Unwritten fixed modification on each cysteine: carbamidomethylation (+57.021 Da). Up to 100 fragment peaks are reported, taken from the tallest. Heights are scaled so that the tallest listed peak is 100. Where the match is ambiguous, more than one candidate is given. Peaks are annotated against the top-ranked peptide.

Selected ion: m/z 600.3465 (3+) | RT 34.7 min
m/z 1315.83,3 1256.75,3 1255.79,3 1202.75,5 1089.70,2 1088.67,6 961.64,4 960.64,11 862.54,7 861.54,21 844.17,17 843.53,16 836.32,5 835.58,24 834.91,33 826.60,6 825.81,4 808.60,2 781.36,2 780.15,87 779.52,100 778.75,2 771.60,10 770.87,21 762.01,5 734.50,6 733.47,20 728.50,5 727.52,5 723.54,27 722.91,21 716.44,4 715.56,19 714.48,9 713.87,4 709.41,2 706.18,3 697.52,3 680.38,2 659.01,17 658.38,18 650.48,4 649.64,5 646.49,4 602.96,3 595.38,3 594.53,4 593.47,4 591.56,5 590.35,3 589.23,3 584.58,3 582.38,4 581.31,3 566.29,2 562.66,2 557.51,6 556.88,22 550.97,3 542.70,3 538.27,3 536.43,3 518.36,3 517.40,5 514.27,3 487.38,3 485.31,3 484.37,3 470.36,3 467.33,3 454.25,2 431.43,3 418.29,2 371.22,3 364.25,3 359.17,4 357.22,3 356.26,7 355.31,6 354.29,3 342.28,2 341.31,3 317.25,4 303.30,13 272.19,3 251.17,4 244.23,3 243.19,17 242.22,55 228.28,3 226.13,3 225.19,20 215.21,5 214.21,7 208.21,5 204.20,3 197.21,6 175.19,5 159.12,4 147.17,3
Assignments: y(1) = 147.17, a(2) = 214.21, b(2)-NH3 = 225.19, b(2) = 242.22, y(2) = 303.30, b(3) = 355.31, y(3) = 418.29, y(7) 2+ = 431.43, b(4)-NH3 = 467.33, b(4) = 484.37, y(4) = 517.40, y(14)-H2O 3+ = 556.88, y(5) = 646.49, y(11) 2+ = 658.38, y(12) 2+ = 722.91, y(6) = 733.47, y(6) iso1 = 734.50, y(13) 2+ = 779.52, y(14) 2+ or y(7)-H2O = 843.53, y(7) = 861.54, y(7) iso1 = 862.54, y(8) = 960.64, y(8) iso1 = 961.64, y(9) = 1088.67, y(9) iso1 = 1089.70, y(10) = 1202.75, y(11) = 1315.83
Suggested sequence: IQLELNQVKSEVDRK, 0.90
Mods: none | Molecular formula: C77H135N23O26 | Monoisotopic mass: 1797.9949 Da | Explained intensity: 43% | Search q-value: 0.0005 | Measured neutral mass: 1798.018 Da | Residues whose order the peaks leave open: I1-Q2

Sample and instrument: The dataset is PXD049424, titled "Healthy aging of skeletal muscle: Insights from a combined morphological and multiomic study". The sample analysed here came from Homo sapiens. Recorded for this sample: material: skeletal muscle biopsy; clinical group: healthy (no neuromuscular disorder); extract: whole tissue protein lysate, tryptic digest. Digestion was done with trypsin. The fragmentation method was HCD, and the measurements were made on Orbitrap Fusion Lumos. Fragment masses are of low resolution, good to about 0.5 m/z.